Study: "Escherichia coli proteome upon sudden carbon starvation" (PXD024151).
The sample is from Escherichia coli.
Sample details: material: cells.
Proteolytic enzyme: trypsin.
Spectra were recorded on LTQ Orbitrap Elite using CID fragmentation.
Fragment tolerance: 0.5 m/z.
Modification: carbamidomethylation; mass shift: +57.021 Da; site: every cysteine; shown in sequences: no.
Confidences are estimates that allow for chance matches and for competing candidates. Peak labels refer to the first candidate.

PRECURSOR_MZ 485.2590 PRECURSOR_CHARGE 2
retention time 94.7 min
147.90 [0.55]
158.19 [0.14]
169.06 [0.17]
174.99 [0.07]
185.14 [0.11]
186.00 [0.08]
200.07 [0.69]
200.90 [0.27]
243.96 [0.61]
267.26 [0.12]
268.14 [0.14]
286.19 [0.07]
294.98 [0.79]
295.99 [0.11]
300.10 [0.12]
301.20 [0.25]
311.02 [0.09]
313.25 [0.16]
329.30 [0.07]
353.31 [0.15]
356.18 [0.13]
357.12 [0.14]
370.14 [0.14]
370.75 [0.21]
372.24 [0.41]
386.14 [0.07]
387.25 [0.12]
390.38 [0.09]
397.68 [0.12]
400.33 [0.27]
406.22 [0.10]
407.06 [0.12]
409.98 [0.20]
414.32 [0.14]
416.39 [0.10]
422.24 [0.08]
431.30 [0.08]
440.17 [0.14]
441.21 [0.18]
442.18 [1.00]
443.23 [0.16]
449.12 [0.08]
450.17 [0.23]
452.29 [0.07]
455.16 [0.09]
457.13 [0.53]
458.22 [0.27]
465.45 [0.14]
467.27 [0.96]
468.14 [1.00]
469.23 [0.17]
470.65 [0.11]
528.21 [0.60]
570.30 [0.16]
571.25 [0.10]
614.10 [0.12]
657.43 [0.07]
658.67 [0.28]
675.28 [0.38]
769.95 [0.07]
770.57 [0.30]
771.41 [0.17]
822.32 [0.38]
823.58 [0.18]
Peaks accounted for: 147.90 [y1]; 200.07 [b2]; 294.98 [y2]; 313.25 [b3]; 400.33 [b4]; 442.18 [y3]; 443.23 [y3 M+1]; 528.21 [b5]; 570.30 [y4]; 675.28 [b6]; 822.32 [b7]
Top hit: AKISQFFE
Reliability: confident, 99%
Other contenders: -
PTMs: none; Chemical formula: C46H68N10O13; Calculated monoisotopic mass: 968.4967 Da; Explained intensity: 34%; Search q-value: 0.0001; Protein match: Uridine kinase (udk, P0A8F6); Protein positions: 206-213; Species: Escherichia coli; Observed mass: 968.503 Da; Residues whose order the peaks leave open: A1-K2